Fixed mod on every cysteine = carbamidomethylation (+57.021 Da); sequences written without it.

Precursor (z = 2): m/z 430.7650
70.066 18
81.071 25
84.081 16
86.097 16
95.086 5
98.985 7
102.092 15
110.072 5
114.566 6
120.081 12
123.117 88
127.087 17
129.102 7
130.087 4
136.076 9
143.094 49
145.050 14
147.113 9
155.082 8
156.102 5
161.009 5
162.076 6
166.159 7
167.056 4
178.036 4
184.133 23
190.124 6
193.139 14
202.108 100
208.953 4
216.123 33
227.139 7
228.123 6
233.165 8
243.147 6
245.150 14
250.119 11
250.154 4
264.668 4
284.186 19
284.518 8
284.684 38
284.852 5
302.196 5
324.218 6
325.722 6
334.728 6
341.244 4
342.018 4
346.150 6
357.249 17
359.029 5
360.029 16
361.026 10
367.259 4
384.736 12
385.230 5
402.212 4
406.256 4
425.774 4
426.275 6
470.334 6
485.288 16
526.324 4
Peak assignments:
y1 +K 147.113
y3 +PL 357.249
y4 +I 470.334
y1-H2O 129.102
y1-NH3 130.087
a2 250.119
imm P 70.066
imm K-NH3 84.081
imm L/I 86.097
imm Y 136.076
Candidates:
* NYLIPLK [high, 90%]
Modified residues: none; Elemental formula: C42H69N9O10; Monoisotopic mass: 859.5167 Da; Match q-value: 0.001; Protein match: Large ribosomal subunit protein bL9c (rpl9, D1J712); Protein positions: 33-39; Organism: Ectocarpus siliculosus

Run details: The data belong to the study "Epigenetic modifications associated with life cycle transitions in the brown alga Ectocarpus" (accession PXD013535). Organism: Ectocarpus siliculosus. enzyme=trypsin. Mass spectrometer: Q Exactive HF-X. Fragmentation method: HCD.